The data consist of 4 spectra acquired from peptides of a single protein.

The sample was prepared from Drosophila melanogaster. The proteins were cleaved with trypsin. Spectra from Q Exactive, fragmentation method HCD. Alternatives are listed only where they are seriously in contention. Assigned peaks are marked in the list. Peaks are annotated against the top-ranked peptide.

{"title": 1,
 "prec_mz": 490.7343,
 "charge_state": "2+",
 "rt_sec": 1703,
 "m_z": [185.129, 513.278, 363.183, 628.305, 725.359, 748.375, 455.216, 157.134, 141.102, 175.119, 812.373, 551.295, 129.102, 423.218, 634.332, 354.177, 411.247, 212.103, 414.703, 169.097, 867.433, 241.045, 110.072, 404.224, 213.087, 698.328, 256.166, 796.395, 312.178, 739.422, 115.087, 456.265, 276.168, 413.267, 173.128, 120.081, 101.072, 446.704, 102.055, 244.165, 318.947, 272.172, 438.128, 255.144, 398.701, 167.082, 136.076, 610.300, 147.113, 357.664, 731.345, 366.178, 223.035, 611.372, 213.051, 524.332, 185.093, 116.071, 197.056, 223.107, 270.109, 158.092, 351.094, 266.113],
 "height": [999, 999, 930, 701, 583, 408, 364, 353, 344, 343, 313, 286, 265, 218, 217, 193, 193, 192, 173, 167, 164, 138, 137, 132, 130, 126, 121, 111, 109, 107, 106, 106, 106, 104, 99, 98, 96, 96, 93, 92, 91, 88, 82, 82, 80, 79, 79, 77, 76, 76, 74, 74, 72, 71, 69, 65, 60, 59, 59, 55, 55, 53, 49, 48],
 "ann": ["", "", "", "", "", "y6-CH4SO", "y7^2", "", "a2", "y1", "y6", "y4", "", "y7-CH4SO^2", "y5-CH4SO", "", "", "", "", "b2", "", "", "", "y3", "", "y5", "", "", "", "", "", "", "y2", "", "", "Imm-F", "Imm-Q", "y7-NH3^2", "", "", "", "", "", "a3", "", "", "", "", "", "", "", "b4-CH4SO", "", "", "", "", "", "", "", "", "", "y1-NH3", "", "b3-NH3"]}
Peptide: APNM[Oxidation]FQTR (99%)

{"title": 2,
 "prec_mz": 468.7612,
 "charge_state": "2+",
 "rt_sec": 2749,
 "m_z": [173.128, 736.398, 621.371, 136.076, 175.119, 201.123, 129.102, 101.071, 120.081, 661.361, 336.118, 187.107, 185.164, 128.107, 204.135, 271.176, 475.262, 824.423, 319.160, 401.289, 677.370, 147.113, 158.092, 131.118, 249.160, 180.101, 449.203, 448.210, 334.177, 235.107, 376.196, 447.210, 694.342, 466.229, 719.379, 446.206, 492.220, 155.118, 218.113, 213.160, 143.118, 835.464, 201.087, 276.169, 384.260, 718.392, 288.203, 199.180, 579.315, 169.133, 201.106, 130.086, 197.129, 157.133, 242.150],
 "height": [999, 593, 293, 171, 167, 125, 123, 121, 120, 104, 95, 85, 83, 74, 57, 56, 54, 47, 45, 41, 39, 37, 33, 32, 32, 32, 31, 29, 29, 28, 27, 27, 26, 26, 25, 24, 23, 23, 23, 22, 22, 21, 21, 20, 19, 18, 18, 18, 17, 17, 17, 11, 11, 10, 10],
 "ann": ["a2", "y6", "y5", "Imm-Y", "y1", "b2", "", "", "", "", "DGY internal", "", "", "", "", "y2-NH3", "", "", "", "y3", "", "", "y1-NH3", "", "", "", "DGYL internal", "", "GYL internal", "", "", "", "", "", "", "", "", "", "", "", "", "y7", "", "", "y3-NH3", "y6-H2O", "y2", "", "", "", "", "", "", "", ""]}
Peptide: TVDGYLLR (99%)

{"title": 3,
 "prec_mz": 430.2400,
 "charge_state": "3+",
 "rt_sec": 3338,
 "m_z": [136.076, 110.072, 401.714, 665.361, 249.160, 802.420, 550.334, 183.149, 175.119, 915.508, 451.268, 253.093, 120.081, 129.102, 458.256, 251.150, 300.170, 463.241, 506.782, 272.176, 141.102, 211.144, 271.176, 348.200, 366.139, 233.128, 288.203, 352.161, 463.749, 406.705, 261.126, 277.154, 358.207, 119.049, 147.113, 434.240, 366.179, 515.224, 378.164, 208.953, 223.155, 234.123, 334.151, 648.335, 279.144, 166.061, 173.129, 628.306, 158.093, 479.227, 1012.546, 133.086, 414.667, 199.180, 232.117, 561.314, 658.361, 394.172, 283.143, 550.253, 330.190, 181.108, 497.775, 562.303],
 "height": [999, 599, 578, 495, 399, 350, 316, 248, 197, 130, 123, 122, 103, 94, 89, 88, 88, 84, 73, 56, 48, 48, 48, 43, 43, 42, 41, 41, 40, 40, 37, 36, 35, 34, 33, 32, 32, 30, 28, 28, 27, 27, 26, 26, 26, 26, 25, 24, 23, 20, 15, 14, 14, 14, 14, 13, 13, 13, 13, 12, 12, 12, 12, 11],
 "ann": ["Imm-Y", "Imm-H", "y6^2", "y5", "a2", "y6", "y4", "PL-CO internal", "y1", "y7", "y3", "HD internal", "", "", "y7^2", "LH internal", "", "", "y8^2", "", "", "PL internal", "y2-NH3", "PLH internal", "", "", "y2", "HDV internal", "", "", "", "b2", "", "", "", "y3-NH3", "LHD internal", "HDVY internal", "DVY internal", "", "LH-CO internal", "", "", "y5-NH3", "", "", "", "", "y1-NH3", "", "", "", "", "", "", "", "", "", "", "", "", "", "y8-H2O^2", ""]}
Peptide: IYPLHDVYIR (99%)

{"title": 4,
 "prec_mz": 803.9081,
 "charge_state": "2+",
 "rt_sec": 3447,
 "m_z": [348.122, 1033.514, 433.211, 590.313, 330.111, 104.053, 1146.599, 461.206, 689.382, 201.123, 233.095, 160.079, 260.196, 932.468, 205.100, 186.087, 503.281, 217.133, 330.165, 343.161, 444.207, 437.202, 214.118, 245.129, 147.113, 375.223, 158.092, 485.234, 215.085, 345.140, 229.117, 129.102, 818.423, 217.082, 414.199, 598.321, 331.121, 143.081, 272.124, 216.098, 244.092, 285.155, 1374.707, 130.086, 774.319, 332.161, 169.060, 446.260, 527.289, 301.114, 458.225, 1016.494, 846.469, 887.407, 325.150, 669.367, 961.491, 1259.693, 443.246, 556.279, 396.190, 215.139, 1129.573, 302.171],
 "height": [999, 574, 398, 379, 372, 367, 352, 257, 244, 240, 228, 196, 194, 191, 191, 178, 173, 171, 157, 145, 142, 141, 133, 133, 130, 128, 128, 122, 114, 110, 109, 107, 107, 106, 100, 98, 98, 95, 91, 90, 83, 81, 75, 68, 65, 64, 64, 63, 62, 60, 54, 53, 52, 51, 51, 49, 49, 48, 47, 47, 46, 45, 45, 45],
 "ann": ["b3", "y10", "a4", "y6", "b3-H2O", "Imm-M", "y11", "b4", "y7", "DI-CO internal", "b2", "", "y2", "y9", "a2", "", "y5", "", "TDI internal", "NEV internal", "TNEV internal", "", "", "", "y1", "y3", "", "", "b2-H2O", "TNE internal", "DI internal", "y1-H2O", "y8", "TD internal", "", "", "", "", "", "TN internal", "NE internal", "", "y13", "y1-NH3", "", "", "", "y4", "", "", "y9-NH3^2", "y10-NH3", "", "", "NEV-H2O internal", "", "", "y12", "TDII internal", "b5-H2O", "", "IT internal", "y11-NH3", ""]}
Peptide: MTDIITNEVSGADLK (90%)

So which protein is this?
Small ribosomal subunit protein eS1 (RpS3A, P55830).

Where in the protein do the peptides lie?
APNMFQTR (35-42), TVDGYLLR (132-139), MTDIITNEVSGADLK (171-185), IYPLHDVYIR (207-216).

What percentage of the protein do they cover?
The sequence coverage is 41 of 268 residues, equal to 15%.